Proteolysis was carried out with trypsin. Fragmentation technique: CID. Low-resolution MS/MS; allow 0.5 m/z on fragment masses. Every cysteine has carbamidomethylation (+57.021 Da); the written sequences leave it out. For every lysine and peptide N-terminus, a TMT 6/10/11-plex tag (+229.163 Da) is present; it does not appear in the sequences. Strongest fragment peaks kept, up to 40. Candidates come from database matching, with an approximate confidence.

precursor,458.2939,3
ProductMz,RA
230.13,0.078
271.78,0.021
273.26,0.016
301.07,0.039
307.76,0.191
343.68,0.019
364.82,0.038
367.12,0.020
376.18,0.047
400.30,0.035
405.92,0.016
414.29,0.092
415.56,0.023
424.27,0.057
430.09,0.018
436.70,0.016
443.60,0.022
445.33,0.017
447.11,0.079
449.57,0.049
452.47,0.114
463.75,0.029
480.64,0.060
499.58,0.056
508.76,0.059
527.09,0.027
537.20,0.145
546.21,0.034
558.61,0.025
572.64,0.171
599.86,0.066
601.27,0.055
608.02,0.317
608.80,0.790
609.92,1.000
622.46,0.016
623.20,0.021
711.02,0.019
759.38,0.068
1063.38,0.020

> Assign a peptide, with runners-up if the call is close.
RLDNVVAK (near certain)

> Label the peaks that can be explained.
b3++ 307.76
b4++ 364.82
y1 376.18
b5++ 414.29
y2 447.11
precursor-H2O+++ 452.47
b6++ 463.75
y3 546.21
y5 759.38

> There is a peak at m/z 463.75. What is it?
What appears at m/z 463.75 is b6++, namely the first 6 residues (RLDNVV), charge 2+.